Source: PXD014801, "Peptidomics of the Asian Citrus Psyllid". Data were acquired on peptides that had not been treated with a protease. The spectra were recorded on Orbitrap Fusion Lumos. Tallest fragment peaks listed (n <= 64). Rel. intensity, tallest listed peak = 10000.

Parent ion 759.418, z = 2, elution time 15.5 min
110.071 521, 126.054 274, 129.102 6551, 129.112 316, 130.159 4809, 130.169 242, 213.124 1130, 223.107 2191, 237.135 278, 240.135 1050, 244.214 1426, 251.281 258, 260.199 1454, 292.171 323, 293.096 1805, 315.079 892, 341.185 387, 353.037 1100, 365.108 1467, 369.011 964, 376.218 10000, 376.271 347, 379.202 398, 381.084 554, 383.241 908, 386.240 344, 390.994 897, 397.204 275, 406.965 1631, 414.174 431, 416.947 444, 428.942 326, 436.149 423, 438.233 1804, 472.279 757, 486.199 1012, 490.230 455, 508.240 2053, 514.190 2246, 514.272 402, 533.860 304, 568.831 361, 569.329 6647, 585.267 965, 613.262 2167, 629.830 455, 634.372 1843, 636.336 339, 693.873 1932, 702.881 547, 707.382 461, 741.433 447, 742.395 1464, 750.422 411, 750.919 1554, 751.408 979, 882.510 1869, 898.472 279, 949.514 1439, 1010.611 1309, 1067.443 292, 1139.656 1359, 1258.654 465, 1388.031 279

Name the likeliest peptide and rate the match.
SYKEKANKPPDKL 99%

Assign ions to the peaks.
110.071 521 unassigned, 126.054 274 unassigned, 129.102 6551 unassigned, 129.112 316 unassigned, 130.159 4809 unassigned, 130.169 242 unassigned, 213.124 1130 unassigned, 223.107 2191 a2, 237.135 278 unassigned, 240.135 1050 unassigned, 244.214 1426 unassigned, 251.281 258 unassigned, 260.199 1454 y2, 292.171 323 unassigned, 293.096 1805 unassigned, 315.079 892 unassigned, 341.185 387 int PDK, 353.037 1100 unassigned, 365.108 1467 unassigned, 369.011 964 unassigned, 376.218 10000 unassigned, 376.271 347 unassigned, 379.202 398 b3, 381.084 554 unassigned, 383.241 908 unassigned, 386.240 344 int KEK, 390.994 897 unassigned, 397.204 275 unassigned, 406.965 1631 unassigned, 414.174 431 unassigned, 416.947 444 unassigned, 428.942 326 unassigned, 436.149 423 unassigned, 438.233 1804 unassigned, 472.279 757 y4, 486.199 1012 unassigned, 490.230 455 b4-H2O, 508.240 2053 b4, 514.190 2246 unassigned, 514.272 402 unassigned, 533.860 304 unassigned, 568.831 361 unassigned, 569.329 6647 y5, 585.267 965 unassigned, 613.262 2167 unassigned, 629.830 455 b11 2+, 634.372 1843 y11 2+, 636.336 339 b5, 693.873 1932 b12 2+, 702.881 547 unassigned, 707.382 461 b6, 741.433 447 unassigned, 742.395 1464 unassigned, 750.422 411 precursor-H2O 2+, 750.919 1554 precursor-NH3 2+, 751.408 979 unassigned, 882.510 1869 y8, 898.472 279 unassigned, 949.514 1439 b8, 1010.611 1309 y9, 1067.443 292 unassigned, 1139.656 1359 y10, 1258.654 465 b11, 1388.031 279 unassigned

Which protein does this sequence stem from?
Uncharacterized protein LOC103506424 (LOC103506424, A0A1S4E861), residues 134 to 146.

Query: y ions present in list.
y2, y4, y5, y8, y9, y10 and y11.

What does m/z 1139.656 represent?
That peak, m/z 1139.656, is y10: the last 10 residues (EKANKPPDKL), charge 1+.